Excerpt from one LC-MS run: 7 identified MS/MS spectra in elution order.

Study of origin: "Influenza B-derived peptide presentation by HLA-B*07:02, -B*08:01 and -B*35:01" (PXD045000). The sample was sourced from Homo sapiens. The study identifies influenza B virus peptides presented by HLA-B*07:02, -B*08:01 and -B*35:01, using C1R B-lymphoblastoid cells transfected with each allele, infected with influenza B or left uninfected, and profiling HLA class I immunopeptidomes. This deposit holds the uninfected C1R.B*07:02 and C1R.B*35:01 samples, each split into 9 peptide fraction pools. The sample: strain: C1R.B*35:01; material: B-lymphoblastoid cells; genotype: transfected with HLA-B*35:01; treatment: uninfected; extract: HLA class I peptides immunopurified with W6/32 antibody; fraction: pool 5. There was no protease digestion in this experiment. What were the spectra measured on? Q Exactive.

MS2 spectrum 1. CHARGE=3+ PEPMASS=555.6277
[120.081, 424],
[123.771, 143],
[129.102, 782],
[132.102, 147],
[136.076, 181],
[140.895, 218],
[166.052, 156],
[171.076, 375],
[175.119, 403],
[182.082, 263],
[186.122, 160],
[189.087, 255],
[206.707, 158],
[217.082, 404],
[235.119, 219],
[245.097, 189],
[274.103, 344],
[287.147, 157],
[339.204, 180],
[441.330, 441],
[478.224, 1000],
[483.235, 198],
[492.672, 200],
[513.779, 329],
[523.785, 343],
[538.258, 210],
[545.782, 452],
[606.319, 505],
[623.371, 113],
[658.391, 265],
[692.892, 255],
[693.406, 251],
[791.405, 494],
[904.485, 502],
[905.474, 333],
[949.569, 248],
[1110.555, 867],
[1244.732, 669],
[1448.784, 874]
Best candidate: TDGM[Oxidation]VKILGQKSTDR 99%
Fragment annotation:
175.119  y_1+
478.224  y_4+
606.319  y_5+
791.405  y_7+
904.485  y_8+
1244.732  y_11+
1448.784  y_13+
217.082  b_2+
274.103  b_3+
189.087  a_2+

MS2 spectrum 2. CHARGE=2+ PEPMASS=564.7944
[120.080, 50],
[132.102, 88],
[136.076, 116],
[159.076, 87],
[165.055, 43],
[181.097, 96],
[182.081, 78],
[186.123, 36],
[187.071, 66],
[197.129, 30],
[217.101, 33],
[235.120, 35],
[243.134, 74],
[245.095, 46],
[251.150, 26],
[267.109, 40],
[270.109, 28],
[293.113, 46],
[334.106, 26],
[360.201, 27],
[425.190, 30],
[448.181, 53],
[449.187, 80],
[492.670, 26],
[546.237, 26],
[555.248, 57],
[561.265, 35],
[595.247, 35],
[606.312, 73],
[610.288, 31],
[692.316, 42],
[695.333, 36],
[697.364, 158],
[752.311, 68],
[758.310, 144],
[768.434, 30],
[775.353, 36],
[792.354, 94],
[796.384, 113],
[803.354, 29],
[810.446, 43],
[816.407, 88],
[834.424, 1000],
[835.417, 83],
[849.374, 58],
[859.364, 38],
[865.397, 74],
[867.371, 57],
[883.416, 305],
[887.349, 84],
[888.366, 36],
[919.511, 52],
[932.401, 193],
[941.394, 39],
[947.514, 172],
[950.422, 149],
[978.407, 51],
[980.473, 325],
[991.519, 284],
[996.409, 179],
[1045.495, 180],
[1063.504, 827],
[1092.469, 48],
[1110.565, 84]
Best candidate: HPRSQIDIY 99%
Fragment annotation:
182.081  y_1+
991.519  y_8+
235.120  b_2+
606.312  b_5+
360.201  b_6++
834.424  b_7+
947.514  b_8+
816.407  b_7-H2O+
919.511  a_8+
697.364  int PRSQID
136.076  immonium Y
Looks chimeric with: M[Oxidation]PSTRDYEI (2+, m/z 564.26): y_1+ 132.102, b_2+ 245.095, y_5+ 695.333, y_6+ 796.384, b_7+ 867.371, y_7+ 883.416, y_8+ 980.473, b_8+ 996.409

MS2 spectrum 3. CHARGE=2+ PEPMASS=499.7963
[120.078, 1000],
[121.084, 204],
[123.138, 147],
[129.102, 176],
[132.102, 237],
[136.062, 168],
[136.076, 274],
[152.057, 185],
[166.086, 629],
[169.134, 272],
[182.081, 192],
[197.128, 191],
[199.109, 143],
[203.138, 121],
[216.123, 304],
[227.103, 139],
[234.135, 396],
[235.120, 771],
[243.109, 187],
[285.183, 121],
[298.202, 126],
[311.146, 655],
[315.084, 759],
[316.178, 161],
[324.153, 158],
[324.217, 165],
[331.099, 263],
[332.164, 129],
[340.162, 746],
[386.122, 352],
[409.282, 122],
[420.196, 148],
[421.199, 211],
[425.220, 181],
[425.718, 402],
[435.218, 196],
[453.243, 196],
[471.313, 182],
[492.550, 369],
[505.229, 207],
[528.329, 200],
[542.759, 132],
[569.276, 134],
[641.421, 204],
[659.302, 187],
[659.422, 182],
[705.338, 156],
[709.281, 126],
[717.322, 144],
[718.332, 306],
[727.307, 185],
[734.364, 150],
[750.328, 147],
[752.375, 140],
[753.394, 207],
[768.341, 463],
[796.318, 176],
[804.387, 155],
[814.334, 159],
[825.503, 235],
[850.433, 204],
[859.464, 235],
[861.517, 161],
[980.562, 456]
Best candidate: HPVVLLPSH 98%
Fragment annotation:
243.109  y_2+
340.162  y_3+
453.243  y_4+
861.517  y_8+
235.120  b_2+
659.422  b_6+
316.178  b_3-H2O+
528.329  b_5-H2O+
641.421  b_6-H2O+
825.503  b_8-H2O+

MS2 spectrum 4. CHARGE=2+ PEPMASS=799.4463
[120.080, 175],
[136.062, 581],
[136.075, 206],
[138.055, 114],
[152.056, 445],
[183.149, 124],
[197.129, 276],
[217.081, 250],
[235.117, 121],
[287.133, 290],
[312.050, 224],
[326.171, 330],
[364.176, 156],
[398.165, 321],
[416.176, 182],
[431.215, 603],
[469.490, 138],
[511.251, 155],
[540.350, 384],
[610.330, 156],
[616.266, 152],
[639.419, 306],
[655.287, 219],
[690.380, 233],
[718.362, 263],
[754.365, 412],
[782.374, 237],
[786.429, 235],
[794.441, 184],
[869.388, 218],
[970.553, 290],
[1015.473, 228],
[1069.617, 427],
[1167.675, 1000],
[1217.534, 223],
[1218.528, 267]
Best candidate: ETGQIVAIKQVPVES 90%
Fragment annotation:
431.215  y_4+
786.429  y_7+
970.553  y_9+
1069.617  y_10+
416.176  b_4+
1167.675  b_11+
217.081  y_2-H2O+
398.165  b_4-H2O+
511.251  b_5-H2O+
610.330  b_6-H2O+
794.441  b_8-H2O+
287.133  int TGQ
326.171  int PVE

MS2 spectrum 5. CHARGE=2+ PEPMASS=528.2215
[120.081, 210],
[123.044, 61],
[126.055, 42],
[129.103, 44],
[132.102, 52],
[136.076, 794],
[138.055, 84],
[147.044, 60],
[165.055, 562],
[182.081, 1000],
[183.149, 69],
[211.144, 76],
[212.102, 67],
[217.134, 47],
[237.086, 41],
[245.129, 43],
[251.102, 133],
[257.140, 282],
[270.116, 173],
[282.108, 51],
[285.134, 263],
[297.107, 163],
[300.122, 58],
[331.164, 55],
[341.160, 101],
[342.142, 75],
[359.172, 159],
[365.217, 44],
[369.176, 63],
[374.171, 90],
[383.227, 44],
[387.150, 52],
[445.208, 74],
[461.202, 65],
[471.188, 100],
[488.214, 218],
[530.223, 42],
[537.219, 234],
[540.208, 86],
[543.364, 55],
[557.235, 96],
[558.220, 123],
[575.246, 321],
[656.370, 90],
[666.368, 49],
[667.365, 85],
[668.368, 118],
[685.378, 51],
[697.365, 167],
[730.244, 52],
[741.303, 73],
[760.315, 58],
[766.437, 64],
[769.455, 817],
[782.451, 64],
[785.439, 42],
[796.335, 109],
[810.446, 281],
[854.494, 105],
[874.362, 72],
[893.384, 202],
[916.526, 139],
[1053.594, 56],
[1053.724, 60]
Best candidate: NPFESPSDY 99%
Fragment annotation:
182.081  y_1+
297.107  y_2+
212.102  b_2+
359.172  b_3+
488.214  b_4+
575.246  b_5+
874.362  b_8+
341.160  b_3-H2O+
342.142  b_3-NH3+
471.188  b_4-NH3+
557.235  b_5-H2O+
558.220  b_5-NH3+
374.171  int PFE
387.150  int SPSD
461.202  int PFES
120.081  immonium F
136.076  immonium Y

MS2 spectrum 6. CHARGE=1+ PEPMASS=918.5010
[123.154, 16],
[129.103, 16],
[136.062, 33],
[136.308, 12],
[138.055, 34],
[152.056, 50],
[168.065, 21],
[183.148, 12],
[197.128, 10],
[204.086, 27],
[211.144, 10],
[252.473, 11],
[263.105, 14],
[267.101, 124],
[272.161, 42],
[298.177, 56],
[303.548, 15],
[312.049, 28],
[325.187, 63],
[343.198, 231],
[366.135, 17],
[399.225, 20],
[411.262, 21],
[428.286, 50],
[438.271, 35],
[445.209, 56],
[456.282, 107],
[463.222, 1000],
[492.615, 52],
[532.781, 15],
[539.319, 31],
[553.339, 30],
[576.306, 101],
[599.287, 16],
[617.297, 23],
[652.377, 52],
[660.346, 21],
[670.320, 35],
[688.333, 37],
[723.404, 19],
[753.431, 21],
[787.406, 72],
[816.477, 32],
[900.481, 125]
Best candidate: SAIALPVTM[Oxidation] 99%
Fragment annotation:
267.101  y_2+
463.222  y_4+
576.306  y_5+
272.161  b_3+
343.198  b_4+
456.282  b_5+
553.339  b_6+
399.225  y_4-CH4SO+
445.209  y_4-H2O+
325.187  b_4-H2O+
438.271  b_5-H2O+
428.286  a_5+
900.481  prec-H2O+
183.148  int LP-CO
197.128  int PV
211.144  int LP
298.177  int PVT
411.262  int LPVT

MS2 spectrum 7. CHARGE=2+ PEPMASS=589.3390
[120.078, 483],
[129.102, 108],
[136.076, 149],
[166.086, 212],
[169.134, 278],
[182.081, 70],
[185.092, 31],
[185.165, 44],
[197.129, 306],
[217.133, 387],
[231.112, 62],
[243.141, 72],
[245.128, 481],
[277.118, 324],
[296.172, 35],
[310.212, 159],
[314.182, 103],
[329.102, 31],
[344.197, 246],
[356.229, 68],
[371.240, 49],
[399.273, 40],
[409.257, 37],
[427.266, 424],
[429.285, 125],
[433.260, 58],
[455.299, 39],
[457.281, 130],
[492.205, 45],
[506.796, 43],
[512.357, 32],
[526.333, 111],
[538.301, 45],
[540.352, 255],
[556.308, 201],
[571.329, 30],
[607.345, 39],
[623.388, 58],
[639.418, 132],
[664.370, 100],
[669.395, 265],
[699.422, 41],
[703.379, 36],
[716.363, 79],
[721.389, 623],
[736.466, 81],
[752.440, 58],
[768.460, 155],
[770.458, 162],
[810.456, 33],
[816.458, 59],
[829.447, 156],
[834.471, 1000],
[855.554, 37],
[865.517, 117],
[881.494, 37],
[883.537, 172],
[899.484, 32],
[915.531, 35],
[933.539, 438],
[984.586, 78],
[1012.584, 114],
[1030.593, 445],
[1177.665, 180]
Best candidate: FPVLGGKAIEF 99%
Fragment annotation:
166.086  y_1+
607.345  y_5+
664.370  y_6+
721.389  y_7+
834.471  y_8+
933.539  y_9+
1030.593  y_10+
245.128  b_2+
344.197  b_3+
457.281  b_4+
571.329  b_6+
699.422  b_7+
770.458  b_8+
883.537  b_9+
1012.584  b_10+
506.796  b_10++
277.118  y_2-H2O+
703.379  y_7-H2O+
816.458  y_8-H2O+
915.531  y_9-H2O+
752.440  b_8-H2O+
217.133  a_2+
429.285  a_4+
984.586  a_10+
1177.665  prec+
169.134  int PV-CO
197.129  int PV
310.212  int PVL
314.182  int GGKA
356.229  int LGGK